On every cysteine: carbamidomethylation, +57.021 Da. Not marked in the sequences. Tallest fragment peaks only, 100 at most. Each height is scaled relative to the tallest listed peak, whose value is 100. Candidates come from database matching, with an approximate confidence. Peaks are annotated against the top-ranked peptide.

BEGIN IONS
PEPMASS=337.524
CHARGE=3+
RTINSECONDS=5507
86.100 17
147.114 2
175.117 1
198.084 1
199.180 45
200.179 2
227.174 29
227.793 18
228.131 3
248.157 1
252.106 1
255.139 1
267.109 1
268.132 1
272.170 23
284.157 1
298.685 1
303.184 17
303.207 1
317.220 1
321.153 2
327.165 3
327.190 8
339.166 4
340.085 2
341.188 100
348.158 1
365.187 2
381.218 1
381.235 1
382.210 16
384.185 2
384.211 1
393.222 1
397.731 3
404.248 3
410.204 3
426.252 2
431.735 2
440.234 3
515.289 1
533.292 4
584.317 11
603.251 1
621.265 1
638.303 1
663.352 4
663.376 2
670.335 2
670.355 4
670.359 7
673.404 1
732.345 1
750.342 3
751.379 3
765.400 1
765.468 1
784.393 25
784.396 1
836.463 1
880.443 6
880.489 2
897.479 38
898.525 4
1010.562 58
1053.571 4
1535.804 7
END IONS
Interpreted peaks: y(1)+ +K 147.114; y(3)+ +GL 317.220; y(4)+ +S 404.248; y(5)+ +E 533.292; y(6)+ +H 670.355; y(7)+ +N 784.396; y(8)+ +L 897.479; b(2)+ +IL 227.174; b(7)+ 751.379; y(5)-H2O+ 515.289; y(6)-NH3++ 327.165; y(7)-NH3++ 384.185; y(8)-NH3+ 880.443; y(8)-H2O++ 440.234; b(6)-NH3++ 339.166; a(2)+ 199.180; precursor+ 1010.562
Call: ILNHESGLK [99%]
Modifications: none
Molecular formula: C44H75N13O14
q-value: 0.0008
From protein: Acetate kinase (ackA, Q9ZKU5)
Order taken from the database: none

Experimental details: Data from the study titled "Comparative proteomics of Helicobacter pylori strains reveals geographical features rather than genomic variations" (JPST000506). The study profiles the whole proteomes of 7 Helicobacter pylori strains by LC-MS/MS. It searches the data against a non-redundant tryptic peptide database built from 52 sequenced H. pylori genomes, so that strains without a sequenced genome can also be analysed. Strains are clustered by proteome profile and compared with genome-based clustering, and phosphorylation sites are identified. Experimental condition: organism: Helicobacter pylori. Digestion was done with trypsin.